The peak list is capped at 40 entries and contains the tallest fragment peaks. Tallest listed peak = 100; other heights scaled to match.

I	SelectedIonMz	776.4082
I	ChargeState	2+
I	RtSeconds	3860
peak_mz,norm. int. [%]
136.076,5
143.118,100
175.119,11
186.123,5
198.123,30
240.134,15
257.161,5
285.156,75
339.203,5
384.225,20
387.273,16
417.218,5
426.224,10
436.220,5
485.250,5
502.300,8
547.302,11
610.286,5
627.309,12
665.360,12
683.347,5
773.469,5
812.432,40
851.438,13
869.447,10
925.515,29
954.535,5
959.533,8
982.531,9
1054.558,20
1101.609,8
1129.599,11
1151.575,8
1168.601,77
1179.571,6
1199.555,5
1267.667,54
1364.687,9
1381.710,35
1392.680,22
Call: [Carbamidomethyl]-INVNEIFYDLVR
Match probability: 0.75
Alternatives: n/a
Ion assignments: 175.119 [y1]; 387.273 [y3]; 502.300 [y4]; 665.360 [y5]; 812.432 [y6]; 925.515 [y7]; 1054.558 [y8]; 1168.601 [y9]; 1267.667 [y10]; 1381.710 [y11]; 285.156 [b2]; 384.225 [b3]; 627.309 [b5]; 1151.575 [y9-NH3]; 1364.687 [y11-NH3]; 610.286 [b5-NH3]; 869.447 [b7-H2O]; 143.118 [a1]; 257.161 [a2]; 136.076 [imm(Y)]

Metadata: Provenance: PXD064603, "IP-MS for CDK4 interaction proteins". The sample was obtained from Homo sapiens. Sample details: strain: HEK-293T; material: cells; genotype: Flag-CDK4 overexpression; treatment: anti-Flag immunoprecipitation; time: 48 h after transfection; extract: Flag M2-agarose pull-down, SDS-PAGE. Protein cleavage by trypsin. Recorded with HCD fragmentation (instrument: Orbitrap Fusion Lumos).